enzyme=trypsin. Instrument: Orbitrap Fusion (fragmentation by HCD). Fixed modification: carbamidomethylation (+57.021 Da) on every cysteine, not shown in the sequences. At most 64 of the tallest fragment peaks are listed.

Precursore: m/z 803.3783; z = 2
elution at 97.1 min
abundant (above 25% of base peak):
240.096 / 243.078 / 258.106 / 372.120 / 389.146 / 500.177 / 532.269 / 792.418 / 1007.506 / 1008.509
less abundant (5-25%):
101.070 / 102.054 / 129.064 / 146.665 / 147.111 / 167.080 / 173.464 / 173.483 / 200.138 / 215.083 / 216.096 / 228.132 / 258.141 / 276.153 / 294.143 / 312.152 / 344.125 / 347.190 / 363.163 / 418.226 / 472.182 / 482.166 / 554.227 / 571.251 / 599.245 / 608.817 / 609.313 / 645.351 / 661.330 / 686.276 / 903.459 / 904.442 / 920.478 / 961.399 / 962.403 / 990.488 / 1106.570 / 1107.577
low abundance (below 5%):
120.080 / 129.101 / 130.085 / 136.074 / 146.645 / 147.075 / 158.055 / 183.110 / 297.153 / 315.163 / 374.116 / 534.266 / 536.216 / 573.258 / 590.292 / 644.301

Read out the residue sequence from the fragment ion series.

The precursor at m/z 803.3783 with charge 2+ has a neutral mass of 1604.742 Da.

y series read C-terminus first; origin at water plus a proton (19.018):
y1 147.111: +128.093 = K
y2 276.153: +129.042 = E
y3 347.190: +71.037 = A
y4 418.226: +71.036 = A
y5 532.269: +114.043 = N
y6 645.351: +113.082 = L/I
y7 792.418: +147.067 = F
y8 920.478: +128.060 = Q
y9 1007.506: +87.028 = S
y10 1106.570: +99.064 = V
Taking the last y ion from MH+ leaves 499.18 = a gap that this step does not resolve

b ions in order from the N-terminus, measured from a proton (1.007):
b 243.078: +242.071 = a gap that this step does not resolve
b 372.120: +129.042 = E
b 500.177: +128.057 = Q
b 599.245: +99.068 = V
b 686.276: +87.031 = S
b 961.399: +275.123 = a gap that may be F + Q, or K + M(+15.99) (this step gives no order)

Together the steps give <242.071>EQVSQFLNAAEK, with each open stretch written as its mass. I and L are not distinguished.

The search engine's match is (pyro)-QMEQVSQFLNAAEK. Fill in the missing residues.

242.071: (pyro)-QM, 242.073 by calculation
Calculated mass 1604.750 Da; observed 1604.742 Da.

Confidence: probable
Explained peaks: 147.111: y1, 276.153: y2, 347.190: y3, 418.226: y4, 532.269: y5, 645.351: y6, 792.418: y7, 920.478: y8, 1007.506: y9, 1106.570: y10, 243.078: b2, 372.120: b3, 500.177: b4, 599.245: b5, 686.276: b6, 961.399: b8, 129.101: y1-H2O, 130.085: y1-NH3, 258.141: y2-H2O, 990.488: y9-NH3, 608.817: y11-H2O^2+, 609.313: y11-NH3^2+, 482.166: b4-H2O, 215.083: a2, 344.125: a3, 472.182: a4, 571.251: a5, 200.138: int. QV-CO, 216.096: int. SQ, 228.132: int. QV, 240.096: int. EQ-H2O, 258.106: int. EQ, 297.153: int. QVS-H2O, 315.163: int. QVS, 363.163: int. SQF, 389.146: int. MEQ, 101.070: immonium Q, 102.054: immonium E, 120.080: immonium F, 962.403: b8 M+1, 1008.509: y9 M+1, 1107.577: y10 M+1